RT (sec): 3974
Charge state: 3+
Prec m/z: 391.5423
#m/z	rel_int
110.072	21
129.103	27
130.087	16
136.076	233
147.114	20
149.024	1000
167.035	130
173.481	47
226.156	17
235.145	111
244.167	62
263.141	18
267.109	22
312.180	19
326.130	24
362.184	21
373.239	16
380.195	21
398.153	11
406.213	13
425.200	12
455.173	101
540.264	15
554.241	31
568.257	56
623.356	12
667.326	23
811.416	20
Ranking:
1. VYVGMHEIPK 99%
Modifications: none | Molecular formula: C54H85N13O14S | Calculated monoisotopic mass: 1171.6060 Da | Precursor error: -0.8 ppm | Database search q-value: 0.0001 | Protein: Small ribosomal subunit protein uS8 (rpsH, Q72CG6) | Protein positions: 81-90 | Species: Nitratidesulfovibrio vulgaris | Observed mass: 1171.605 Da
Assigned peaks:
147.114: y1
244.167: y2
623.356: y5
312.180: y5++
811.416: y7
406.213: y7++
263.141: b2
129.103: y1-H2O
130.087: y1-NH3
226.156: y2-H2O
235.145: a2
326.130: internal GMH
362.184: internal HEI-H2O
380.195: internal HEI
398.153: internal MHE
425.200: internal VGMH
455.173: internal GMHE
110.072: imm H
136.076: imm Y

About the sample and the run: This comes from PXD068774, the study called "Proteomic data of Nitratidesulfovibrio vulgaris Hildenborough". In terms of species, the sample is from Nitratidesulfovibrio vulgaris str. Hildenborough. The study examines how the sulfonamide antibiotic sulfamethoxazole (SMX) affects the physiology and proteome of the sulfate-reducing bacterium Nitratidesulfovibrio vulgaris Hildenborough, which transforms SMX anaerobically. Triplicate cultures grown on hydrogen plus acetate with sulfate, with or without 100 µM SMX, and SMX cultures grown with lactate and sulfate were harvested in stationary phase for label-free shotgun proteomics. Sample details: strain: Hildenborough DSM 644; material: whole cell pellet; treatment: no sulfamethoxazole; dose: 0 µM; medium: hydrogen, acetate, sulfate; time: day 31, late stationary phase; extract: tryptic digest of crude extract. Protease: trypsin. Fragmentation: HCD; instrument: Orbitrap Fusion.